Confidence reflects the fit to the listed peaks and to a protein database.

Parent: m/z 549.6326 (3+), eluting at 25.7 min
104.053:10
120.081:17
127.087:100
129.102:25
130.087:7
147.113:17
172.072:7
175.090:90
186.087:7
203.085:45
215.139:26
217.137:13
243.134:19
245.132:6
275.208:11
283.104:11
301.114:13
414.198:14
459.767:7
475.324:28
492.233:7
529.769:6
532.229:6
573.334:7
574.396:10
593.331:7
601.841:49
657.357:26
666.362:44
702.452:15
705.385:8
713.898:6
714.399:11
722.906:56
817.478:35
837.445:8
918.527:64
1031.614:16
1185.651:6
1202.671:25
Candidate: AMLEGNLTDQVSLKK (prob. 0.99)
PTMs: none
Formula: C70H123N19O24S
Intensity explained: 82%
From protein: Gliding motility-associated protein GldM (Celly_0757, F0RCB2)
Species: Cellulophaga lytica
Precursor neutral mass: 1645.876 Da
Peak identities:
104.053: M immonium
129.102: y1-H2O
130.087: y1-NH3
147.113: y1
172.072: internal-GN
175.090: a2
203.085: b2
215.139: internal-LT
217.137: internal-ML-CO
243.134: internal-LE
245.132: internal-ML
275.208: y2
283.104: internal-EGN-H2O
301.114: internal-EGN
414.198: internal-LEGN
459.767: y8++
475.324: y4
573.334: y10++
574.396: y5
593.331: y11-NH3++
601.841: y11++
657.357: y12-H2O++
666.362: y12++
702.452: y6
713.898: y13-H2O++
714.399: y13-NH3++
722.906: y13++
817.478: y7
918.527: y8
1031.614: y9
1185.651: y11-NH3
1202.671: y11

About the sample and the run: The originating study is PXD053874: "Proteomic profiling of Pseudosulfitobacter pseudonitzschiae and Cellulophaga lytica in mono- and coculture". The study covers Cellulophaga lytica and Pseudosulfitobacter pseudonitzschiae. Recorded for this sample: material: cells from agar colonies; medium: RMAR agar (1.2% agar). Protease for the digest: trypsin. Which instrument and fragmentation? Orbitrap Exploris 480 and HCD.